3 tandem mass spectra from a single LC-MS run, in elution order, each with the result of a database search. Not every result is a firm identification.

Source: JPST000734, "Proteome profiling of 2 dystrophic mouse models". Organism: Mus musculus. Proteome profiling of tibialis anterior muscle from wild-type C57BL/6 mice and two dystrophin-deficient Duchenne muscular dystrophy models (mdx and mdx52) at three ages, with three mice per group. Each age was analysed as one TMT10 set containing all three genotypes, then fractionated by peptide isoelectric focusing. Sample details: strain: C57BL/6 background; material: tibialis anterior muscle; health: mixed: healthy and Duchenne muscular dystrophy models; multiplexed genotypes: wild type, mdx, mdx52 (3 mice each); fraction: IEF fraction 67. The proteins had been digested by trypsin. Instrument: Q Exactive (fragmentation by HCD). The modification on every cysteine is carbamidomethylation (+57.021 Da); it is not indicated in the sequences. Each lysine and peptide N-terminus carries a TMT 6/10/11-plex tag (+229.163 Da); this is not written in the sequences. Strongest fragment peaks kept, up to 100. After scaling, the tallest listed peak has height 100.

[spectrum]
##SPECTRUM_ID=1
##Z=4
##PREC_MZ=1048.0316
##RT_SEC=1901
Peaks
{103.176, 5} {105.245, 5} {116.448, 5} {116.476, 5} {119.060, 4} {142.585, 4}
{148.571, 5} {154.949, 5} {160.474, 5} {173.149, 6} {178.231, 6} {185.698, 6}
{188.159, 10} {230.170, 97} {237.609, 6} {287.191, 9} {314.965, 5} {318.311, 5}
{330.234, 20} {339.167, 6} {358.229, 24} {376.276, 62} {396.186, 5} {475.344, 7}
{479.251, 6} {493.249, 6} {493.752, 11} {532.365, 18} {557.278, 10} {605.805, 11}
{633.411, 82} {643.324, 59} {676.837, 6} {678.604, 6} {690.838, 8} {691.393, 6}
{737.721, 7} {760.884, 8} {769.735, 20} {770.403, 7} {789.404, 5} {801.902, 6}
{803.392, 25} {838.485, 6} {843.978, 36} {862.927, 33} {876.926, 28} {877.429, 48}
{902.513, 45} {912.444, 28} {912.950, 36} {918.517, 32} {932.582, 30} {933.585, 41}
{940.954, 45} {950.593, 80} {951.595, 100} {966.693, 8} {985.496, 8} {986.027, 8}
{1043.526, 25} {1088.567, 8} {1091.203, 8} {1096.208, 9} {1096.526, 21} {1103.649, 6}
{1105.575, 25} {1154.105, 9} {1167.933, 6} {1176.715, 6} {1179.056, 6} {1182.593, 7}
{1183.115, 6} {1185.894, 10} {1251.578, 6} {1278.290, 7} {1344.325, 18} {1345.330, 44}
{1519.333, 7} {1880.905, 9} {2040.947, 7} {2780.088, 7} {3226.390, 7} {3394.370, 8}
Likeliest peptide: GAP(ox)GDRGEAGPP(ox)GPAGFAGPPGADGQP(ox)GAKGEPGDTGVK (less likely); or GAP(ox)GDRGEAGPP(ox)GPAGFAGPP(ox)GADGQPGAKGEPGDTGVK (less likely)
Annotation (top candidate): 376.276 is y1, 475.344 is y2, 532.365 is y3, 633.411 is y4, 902.513 is y7, 1088.567 is y9, 843.978 is y13++, 770.403 is y20+++, 287.191 is b1, 358.229 is b2, 643.324 is b5, 985.496 is b8, 493.249 is b8++, 557.278 is b10++, 605.805 is b11++, 690.838 is b13++, 803.392 is b16++, 876.926 is b17++, 912.444 is b18++, 1880.905 is b19, 940.954 is b19++, 1096.526 is b32+++, 1179.056 is b25-H2O++, 330.234 is a2, 1043.526 is precursor-H2O++++, 339.167 is AGPP(ox) internal, 396.186 is P(ox)GPAG internal, 230.170 is cleaved tag, 877.429 is b17++ isotope, 912.950 is b18++ isotope

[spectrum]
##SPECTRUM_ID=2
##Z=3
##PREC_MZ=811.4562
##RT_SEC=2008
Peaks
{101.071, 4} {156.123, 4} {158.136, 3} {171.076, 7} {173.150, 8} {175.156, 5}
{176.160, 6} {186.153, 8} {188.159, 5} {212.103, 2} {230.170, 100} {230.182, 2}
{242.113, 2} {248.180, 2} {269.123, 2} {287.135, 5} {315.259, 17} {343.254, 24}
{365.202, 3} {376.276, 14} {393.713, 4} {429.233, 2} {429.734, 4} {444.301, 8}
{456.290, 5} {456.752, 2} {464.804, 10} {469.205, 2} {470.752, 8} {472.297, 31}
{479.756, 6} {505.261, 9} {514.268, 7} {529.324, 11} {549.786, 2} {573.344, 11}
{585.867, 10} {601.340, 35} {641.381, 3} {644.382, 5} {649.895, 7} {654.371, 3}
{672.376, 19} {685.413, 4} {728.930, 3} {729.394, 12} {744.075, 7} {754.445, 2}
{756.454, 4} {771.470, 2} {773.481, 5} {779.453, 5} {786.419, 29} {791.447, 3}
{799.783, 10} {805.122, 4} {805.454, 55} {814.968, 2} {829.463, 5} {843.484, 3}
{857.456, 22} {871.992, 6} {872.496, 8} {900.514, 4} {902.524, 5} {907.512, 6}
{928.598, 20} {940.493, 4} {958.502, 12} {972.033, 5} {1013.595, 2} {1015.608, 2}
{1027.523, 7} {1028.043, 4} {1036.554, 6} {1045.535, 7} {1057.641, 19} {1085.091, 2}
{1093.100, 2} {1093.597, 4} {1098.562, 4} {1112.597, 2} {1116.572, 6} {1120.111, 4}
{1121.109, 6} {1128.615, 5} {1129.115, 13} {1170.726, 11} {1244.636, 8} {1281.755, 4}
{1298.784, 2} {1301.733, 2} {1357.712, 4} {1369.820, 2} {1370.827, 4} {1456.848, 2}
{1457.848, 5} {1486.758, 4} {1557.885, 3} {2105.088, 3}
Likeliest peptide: none found

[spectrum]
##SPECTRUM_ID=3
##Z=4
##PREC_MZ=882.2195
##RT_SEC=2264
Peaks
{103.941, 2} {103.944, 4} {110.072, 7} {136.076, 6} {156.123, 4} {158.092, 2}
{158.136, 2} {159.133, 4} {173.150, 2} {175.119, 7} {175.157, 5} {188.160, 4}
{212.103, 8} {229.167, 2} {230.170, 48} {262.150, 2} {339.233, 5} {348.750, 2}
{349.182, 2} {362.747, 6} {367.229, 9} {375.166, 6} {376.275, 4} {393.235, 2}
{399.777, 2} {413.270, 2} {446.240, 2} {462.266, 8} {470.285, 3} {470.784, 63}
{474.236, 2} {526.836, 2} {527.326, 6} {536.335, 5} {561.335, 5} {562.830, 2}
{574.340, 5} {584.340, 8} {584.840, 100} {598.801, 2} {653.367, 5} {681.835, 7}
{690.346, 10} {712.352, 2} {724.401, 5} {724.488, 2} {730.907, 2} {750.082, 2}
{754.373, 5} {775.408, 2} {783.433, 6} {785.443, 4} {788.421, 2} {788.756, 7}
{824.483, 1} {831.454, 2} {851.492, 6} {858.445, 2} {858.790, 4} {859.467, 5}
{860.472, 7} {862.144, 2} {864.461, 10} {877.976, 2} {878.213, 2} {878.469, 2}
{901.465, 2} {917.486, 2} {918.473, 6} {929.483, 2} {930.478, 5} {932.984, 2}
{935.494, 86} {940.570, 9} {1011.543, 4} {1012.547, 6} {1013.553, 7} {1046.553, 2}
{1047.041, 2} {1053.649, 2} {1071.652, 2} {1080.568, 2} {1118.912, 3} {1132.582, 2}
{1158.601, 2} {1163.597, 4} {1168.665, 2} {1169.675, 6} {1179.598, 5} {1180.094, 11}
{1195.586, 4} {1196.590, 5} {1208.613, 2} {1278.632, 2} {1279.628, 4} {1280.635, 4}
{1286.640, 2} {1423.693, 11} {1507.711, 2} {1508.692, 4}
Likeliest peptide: HKTDLN(deam)HENLKGGDDLDPNYVLSSR (almost certain)
Precursor mass error: +0.6 ppm | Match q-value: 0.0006 | From protein: Creatine kinase M-type (Ckm, P07310)
Annotation: 175.119 is y1, 262.150 is y2, 349.182 is y3, 462.266 is y4, 561.335 is y5, 724.401 is y6, 935.494 is y8, 1163.597 is y10, 1278.632 is y11, 1507.711 is y14, 932.984 is y15++, 1046.553 is y17++, 1179.598 is y19++, 367.229 is b1, 724.488 is b2, 362.747 is b2++, 413.270 is b3++, 940.570 is b4, 470.784 is b4++, 1053.649 is b5, 527.326 is b5++, 1168.665 is b6, 584.840 is b6++, 653.367 is b7++, 831.454 is b10++, 750.082 is b14+++, 788.421 is b15+++, 864.461 is b17+++, 158.092 is y1-NH3, 917.486 is y8-H2O, 918.473 is y8-NH3, 339.233 is a1, 212.103 is PN internal, 375.166 is PNY internal, 474.236 is PNYV internal, 574.340 is KTD internal, 110.072 is H immonium, 136.076 is Y immonium, 230.170 is cleaved tag, 1180.094 is y19++ isotope